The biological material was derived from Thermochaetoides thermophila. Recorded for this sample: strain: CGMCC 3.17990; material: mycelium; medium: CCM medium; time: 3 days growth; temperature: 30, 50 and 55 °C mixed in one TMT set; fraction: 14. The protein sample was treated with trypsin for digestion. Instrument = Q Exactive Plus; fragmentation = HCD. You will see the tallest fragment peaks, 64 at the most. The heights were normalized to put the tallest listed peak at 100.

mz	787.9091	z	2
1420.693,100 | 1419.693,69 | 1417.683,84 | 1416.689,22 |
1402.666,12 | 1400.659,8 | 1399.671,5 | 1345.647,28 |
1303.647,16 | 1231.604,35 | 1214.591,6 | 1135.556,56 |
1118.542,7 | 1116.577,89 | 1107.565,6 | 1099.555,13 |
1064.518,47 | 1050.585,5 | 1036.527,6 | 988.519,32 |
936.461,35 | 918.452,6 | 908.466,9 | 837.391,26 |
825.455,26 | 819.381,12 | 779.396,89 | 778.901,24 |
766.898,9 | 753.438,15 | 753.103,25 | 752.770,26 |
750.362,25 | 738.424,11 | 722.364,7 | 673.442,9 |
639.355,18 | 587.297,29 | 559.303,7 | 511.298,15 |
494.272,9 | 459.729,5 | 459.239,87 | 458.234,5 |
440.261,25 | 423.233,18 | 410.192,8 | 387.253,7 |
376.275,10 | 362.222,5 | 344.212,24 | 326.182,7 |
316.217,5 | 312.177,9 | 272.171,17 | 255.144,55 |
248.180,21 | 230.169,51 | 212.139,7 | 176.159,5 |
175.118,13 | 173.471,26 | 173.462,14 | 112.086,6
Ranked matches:
1) (tmt)-NDQYSVQAPAPR, 0.99
Theoretical neutral mass: 1573.8052 Da; Organism: Chaetomium thermophilum; Neutral mass: 1573.804 Da; Residues the ladder does not order: P9-A10
Fragment matches:
* 112.086 = immonium R-17
* 175.118 = y1
* 230.169 = whole tag
* 255.144 = y2-17
* 272.171 = y2
* 316.217 = a1
* 326.182 = y3-17
* 344.212 = b1
* 423.233 = y4-17
* 440.261 = y4
* 459.239 = b2
* 494.272 = y5-17
* 511.298 = y5
* 559.303 = a3
* 587.297 = b3
* 639.355 = y6
* 722.364 = a4
* 738.424 = y7
* 750.362 = b4
* 778.901 = precursor-18(2+)
* 779.396 = precursor-17(2+)
* 819.381 = b5-18
* 825.455 = y8
* 837.391 = b5
* 908.466 = a6
* 918.452 = b6-18
* 936.461 = b6
* 988.519 = y9
* 1036.527 = a7
* 1064.518 = b7
* 1099.555 = y10-17
* 1107.565 = a8
* 1116.577 = y10
* 1135.556 = b8
* 1214.591 = b9-18
* 1231.604 = y11
* 1303.647 = b10